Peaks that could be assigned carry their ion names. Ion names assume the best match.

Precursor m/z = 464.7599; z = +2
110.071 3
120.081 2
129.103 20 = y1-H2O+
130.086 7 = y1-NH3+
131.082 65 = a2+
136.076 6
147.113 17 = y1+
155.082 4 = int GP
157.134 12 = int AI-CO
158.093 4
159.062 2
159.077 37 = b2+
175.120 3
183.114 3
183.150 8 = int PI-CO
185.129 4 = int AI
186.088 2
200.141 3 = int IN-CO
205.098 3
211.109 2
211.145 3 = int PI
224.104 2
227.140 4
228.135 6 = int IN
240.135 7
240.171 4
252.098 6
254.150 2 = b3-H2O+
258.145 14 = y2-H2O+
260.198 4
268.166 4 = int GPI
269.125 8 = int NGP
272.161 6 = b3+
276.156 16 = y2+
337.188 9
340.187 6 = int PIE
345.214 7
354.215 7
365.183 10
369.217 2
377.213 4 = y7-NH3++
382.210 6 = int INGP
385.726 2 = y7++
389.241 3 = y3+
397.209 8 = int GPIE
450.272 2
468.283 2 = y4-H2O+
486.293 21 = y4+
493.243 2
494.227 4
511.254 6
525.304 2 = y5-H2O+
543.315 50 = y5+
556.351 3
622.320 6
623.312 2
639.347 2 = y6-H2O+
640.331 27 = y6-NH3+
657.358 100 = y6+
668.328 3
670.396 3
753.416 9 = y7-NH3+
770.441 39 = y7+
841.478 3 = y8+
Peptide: SAINGPIEK (0.99)
Mods: none; Matched intensity: 80%; Cleavages seen: 8 of 8; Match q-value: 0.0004; Observed mass: 927.505 Da; Stretches of unproven order: none

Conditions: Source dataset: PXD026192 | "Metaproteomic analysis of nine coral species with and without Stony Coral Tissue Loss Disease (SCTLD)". Conditions of this sample: organism: Pseudodiploria strigosa; material: coral nubbin (tissue with skeleton). Digested with trypsin. Instrument for these spectra: Orbitrap Fusion Lumos.